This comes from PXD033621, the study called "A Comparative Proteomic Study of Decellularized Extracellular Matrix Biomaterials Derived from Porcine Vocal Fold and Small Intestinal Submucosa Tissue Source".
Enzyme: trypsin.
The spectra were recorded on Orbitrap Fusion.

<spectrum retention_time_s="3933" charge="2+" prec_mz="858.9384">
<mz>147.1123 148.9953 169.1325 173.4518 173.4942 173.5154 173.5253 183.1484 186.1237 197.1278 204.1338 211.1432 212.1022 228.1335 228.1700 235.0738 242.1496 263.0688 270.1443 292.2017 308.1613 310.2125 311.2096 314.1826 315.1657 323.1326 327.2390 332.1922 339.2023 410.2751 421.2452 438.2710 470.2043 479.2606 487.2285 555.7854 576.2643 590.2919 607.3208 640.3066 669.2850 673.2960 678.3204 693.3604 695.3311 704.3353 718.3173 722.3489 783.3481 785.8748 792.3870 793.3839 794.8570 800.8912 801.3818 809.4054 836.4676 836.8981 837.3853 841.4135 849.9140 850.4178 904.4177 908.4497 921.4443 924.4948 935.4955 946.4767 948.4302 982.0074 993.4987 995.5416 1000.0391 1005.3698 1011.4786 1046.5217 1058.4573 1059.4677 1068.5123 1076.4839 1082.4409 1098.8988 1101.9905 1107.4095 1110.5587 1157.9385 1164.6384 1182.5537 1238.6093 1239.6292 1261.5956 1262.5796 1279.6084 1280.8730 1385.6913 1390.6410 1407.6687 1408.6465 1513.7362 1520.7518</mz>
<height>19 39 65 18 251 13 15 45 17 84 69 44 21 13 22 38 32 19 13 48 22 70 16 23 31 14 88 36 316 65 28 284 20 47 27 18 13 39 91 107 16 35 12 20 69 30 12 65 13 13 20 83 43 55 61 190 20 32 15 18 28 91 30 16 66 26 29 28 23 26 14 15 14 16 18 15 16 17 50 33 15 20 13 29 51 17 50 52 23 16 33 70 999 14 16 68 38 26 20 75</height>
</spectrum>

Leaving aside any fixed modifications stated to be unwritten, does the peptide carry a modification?
No, nothing to report.

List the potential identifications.
#1 VPLQPNFQADQFQGK	0.99

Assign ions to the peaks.
1279.6084  y11+
339.2023  int. PLQ
438.2710  b4+
809.4054  y14++
640.3066  y11++
850.4178  precursor-NH3++
607.3208  y5+
197.1278  b2+
793.3839  y7+
1520.7518  y13+
310.2125  b3+
1262.5796  y11-NH3+
204.1338  y2+
695.3311  y12-H2O++
1390.6410  y12-NH3+
921.4443  y8+
410.2751  a4+
722.3489  y6+
169.1325  a2+
800.8912  y14-NH3++
1182.5537  y10+
1110.5587  b10+
1068.5123  y9+
292.2017  b3-H2O+
479.2606  y4+
183.1484  int. PL-CO
211.1432  int. PL
590.2919  y5-NH3+
1407.6687  y12+
332.1922  y3+
673.2960  int. PNFQAD
1261.5956  y11-H2O+
242.1496  int. LQ
315.1657  y3-NH3+
704.3353  y12++
904.4177  y8-NH3+
421.2452  b4-NH3+
487.2285  int. QPNF
924.4948  b8+
314.1826  y3-H2O+
1238.6093  b11+
212.1022  int. PN
1513.7362  b13+
147.1123  y1+
186.1237  y2-H2O+
1385.6913  b12+
995.5416  b9+